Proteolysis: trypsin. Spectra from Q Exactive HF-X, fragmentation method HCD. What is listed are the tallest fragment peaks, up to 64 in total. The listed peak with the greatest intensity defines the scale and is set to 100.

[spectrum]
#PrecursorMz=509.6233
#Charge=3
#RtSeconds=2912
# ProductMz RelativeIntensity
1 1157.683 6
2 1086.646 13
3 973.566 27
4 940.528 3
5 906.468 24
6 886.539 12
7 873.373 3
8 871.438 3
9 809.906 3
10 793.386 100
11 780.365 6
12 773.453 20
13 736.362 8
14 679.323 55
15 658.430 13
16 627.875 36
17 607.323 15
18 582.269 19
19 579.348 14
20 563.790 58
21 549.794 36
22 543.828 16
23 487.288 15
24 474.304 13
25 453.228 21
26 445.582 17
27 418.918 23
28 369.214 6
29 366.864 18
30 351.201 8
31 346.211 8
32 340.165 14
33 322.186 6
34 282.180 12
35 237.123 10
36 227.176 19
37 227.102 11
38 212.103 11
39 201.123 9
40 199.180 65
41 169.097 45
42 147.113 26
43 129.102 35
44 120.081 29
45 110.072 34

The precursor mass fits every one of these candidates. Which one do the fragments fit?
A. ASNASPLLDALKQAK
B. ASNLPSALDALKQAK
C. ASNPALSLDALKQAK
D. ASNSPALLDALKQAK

ASNPALSLDALKQAK, labeled C.

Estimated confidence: 99%
Interpreted peaks: 147.113 is y1, 346.211 is y3, 474.304 is y4, 658.430 is y6, 773.453 is y7, 886.539 is y8, 973.566 is y9, 487.288 is y9++, 1086.646 is y10, 543.828 is y10++, 1157.683 is y11, 579.348 is y11++, 627.875 is y12++, 418.918 is y12+++, 129.102 is y1-H2O, 201.123 is y2-NH3, 282.180 is int. PAL, 369.214 is int. PALS